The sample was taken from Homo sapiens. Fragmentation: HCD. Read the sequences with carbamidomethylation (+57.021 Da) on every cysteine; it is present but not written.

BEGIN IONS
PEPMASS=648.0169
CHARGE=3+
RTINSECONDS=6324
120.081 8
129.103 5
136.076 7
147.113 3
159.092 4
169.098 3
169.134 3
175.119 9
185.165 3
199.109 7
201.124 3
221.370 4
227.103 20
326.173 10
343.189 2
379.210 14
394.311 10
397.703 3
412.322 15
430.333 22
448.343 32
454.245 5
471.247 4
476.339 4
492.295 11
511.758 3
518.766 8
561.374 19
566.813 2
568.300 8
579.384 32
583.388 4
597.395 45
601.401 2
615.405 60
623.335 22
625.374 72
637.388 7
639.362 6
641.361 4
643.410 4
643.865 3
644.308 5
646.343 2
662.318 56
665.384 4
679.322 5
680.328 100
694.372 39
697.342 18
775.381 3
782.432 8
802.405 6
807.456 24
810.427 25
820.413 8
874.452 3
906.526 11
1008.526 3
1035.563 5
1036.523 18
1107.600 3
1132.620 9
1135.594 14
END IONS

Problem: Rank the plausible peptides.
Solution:
  WRQPELPEVIAMLGFR [99%]

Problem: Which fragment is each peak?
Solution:
- 175.119: y(1)
- 379.210: y(3)
- 492.295: y(4)
- 623.335: y(5)
- 694.372: y(6)
- 807.456: y(7)
- 906.526: y(8)
- 1035.563: y(9)
- 1132.620: y(10)
- 566.813: y(10)^2
- 343.189: b(2)
- 471.247: b(3)
- 568.300: b(4)
- 697.342: b(5)
- 810.427: b(6)
- 454.245: b(7)^2
- 1036.523: b(8)
- 518.766: b(8)^2
- 1135.594: b(9)
- 782.432: a(6)
- 1008.526: a(8)
- 1107.600: a(9)
- 199.109: internal-PE-CO
- 227.103: internal-PE
- 326.173: internal-PEV
- 120.081: immonium F
- 159.092: immonium W

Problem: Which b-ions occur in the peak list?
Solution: b2, b3, b4, b5, b6, b7, b8 and b9.

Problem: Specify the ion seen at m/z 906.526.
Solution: m/z 906.526 = y(8); the last 8 residues (VIAMLGFR), charge 1+.

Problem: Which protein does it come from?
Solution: Catenin delta-1 (CTNND1, O60716), residues 363 to 378.